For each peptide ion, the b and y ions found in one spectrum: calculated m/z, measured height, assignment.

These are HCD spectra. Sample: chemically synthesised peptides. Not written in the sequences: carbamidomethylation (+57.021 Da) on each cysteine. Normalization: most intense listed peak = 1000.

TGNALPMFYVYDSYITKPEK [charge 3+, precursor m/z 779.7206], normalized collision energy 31
{940.961, 1000} y15^2+
{373.208, 850} y3
{344.156, 830} b4
{273.119, 770} b3
{1243.620, 590} y10
{1342.689, 290} y11
{602.351, 280} y5
{1080.557, 260} y9
{159.076, 230} b2
{457.241, 230} b5
{1505.752, 230} y12
{501.303, 220} y4
{965.530, 220} y8
{997.503, 210} y16^2+
{147.113, 190} y1
{826.914, 170} y13^2+
{715.435, 130} y6
{1652.821, 130} y13
{892.434, 90} y14^2+
{878.498, 80} y7
{753.380, 70} y12^2+
{276.155, 50} y2
{671.848, 50} y11^2+
{187.108, 40} y3^2+
{1880.914, 30} y15
{554.293, 20} b6
{622.314, 20} y10^2+
{832.402, 20} b8
{1783.861, 20} y14

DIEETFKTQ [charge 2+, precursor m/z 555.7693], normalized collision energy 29
{229.118, 1000} b2
{882.420, 630} y7
{376.219, 600} y3
{624.335, 570} y5
{523.287, 470} y4
{753.378, 440} y6
{358.161, 370} b3
{248.124, 330} y2
{147.076, 260} y1
{312.671, 180} y5^2+
{487.203, 100} b4
{588.251, 50} b5
{441.714, 40} y7^2+
{964.462, 40} b8

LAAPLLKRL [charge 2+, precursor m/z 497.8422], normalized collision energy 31
{370.263, 1000} y6^2+
{739.519, 910} y6
{185.128, 610} b2
{405.782, 390} y7^2+
{810.556, 310} y7
{529.382, 260} y4
{642.466, 220} y5
{881.593, 170} y8
{441.300, 150} y8^2+
{256.166, 120} b3
{416.298, 110} y3
{132.102, 100} y1
{321.737, 40} y5^2+
{288.203, 30} y2
{353.218, 20} b4

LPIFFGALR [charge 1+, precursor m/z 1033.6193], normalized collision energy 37
{211.144, 1000} b2
{175.119, 590} y1
{324.228, 320} b3
{471.297, 270} b4
{746.424, 140} b7
{563.330, 120} y5
{416.262, 100} y4
{710.398, 100} y6
{288.203, 80} y2
{675.386, 80} b6
{359.240, 60} y3
{618.365, 50} b5
{859.508, 30} b8

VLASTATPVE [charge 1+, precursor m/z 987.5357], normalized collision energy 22
{644.361, 1000} b7
{445.229, 512} y4
{344.182, 452} y3
{543.314, 238} b6
{840.483, 143} b9
{704.346, 83} y7
{472.277, 60} b5
{516.266, 60} y5
{617.314, 60} y6
{775.383, 48} y8
{741.414, 36} b8
{284.197, 24} b3
{371.229, 24} b4

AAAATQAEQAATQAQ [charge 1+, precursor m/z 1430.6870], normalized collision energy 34
{585.299, 1000} b7
{514.262, 910} b6
{913.437, 700} b10
{842.400, 670} b9
{285.156, 570} b4
{714.342, 560} b8
{214.119, 540} b3
{386.203, 480} b5
{447.220, 250} y4
{143.081, 220} b2
{346.172, 200} y3
{218.114, 170} y2
{147.076, 160} y1
{589.294, 130} y6
{518.257, 100} y5
{984.474, 100} b11
{717.353, 60} y7
{1085.522, 40} b12

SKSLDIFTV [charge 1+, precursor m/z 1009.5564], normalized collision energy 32
{531.277, 1000} b5
{644.361, 640} b6
{791.430, 410} b7
{216.134, 370} b2
{416.250, 210} b4
{892.477, 200} b8
{303.166, 170} b3
{219.134, 60} y2
{366.202, 60} y3

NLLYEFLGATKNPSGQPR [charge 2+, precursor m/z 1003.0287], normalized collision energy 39
{1112.581, 1000} y11
{228.134, 960} b2
{341.218, 800} b3
{641.337, 560} y6
{1225.665, 430} y12
{1372.733, 390} y13
{755.379, 290} y7
{984.522, 290} y9
{1501.776, 280} y14
{175.119, 250} y1
{1055.559, 250} y10
{272.172, 220} y2
{457.252, 190} y4
{1664.839, 190} y15
{883.474, 120} y8
{400.230, 110} y3
{504.282, 100} b4

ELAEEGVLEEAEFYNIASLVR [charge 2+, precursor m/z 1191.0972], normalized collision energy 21
{728.346, 1000} b7
{474.303, 875} y4
{545.341, 875} y5
{772.468, 750} y7
{1082.599, 750} y9
{1653.848, 750} y14
{935.531, 688} y8
{1211.642, 688} y10
{175.119, 625} y1
{841.430, 625} b8
{1282.679, 625} y11
{1411.722, 625} y12
{1540.764, 625} y13
{970.473, 562} b9
{1099.515, 438} b10
{1170.552, 438} b11
{1299.595, 375} b12
{274.187, 312} y2
{572.256, 312} b5
{387.271, 250} y3
{658.425, 250} y6
{1446.663, 250} b13
{629.278, 188} b6
{1609.727, 188} b14
{1809.938, 188} y16
{443.214, 125} b4
{969.994, 125} y17^2+
{1034.515, 125} y18^2+
{1070.034, 125} y19^2+
{1836.854, 125} b16
{1907.891, 125} b17

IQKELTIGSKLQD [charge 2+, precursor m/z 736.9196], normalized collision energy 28
{616.348, 1000} y11^2+
{647.336, 875} y6
{242.150, 833} b2
{861.468, 625} y8
{670.401, 583} b12^2+
{1231.689, 458} y11
{499.287, 417} b4
{1103.594, 417} y10
{974.552, 333} y9
{680.378, 292} y12^2+
{760.420, 292} y7
{826.503, 292} b7
{262.103, 208} y2
{612.372, 208} b5
{713.419, 208} b6
{1098.652, 208} b10
{370.245, 167} b3
{590.314, 167} y5
{375.187, 125} y3
{1211.736, 125} b11
{503.282, 83} y4
{549.830, 83} b10^2+
{606.372, 83} b11^2+

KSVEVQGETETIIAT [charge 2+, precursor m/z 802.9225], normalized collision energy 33
{1188.574, 1000} b11
{857.436, 833} b8
{1301.658, 833} b12
{120.066, 750} y1
{543.314, 625} b5
{671.372, 625} b6
{191.103, 583} y2
{594.791, 583} b11^2+
{1087.527, 542} b10
{444.245, 458} b4
{958.484, 417} b9
{728.394, 208} b7
{304.187, 167} y3
{315.203, 167} b3
{479.746, 167} b9^2+
{216.134, 125} b2
{651.333, 125} b12^2+
{743.393, 83} b14^2+

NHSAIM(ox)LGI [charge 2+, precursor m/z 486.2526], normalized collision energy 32
{523.262, 1000} b5
{670.298, 760} b6
{335.652, 560} b6^2+
{189.123, 360} y2
{410.178, 300} b4
{132.102, 260} y1
{252.109, 220} b2
{339.141, 130} b3
{840.403, 100} b8
{783.382, 80} b7
{302.207, 60} y3
{262.135, 40} b5^2+
{449.243, 10} y4

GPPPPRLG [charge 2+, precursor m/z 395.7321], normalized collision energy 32
{636.383, 1000} y6
{539.330, 360} y5
{155.081, 250} b2
{442.277, 80} y4
{318.695, 30} y6^2+
{345.224, 30} y3
{252.134, 20} b3
{270.169, 20} y5^2+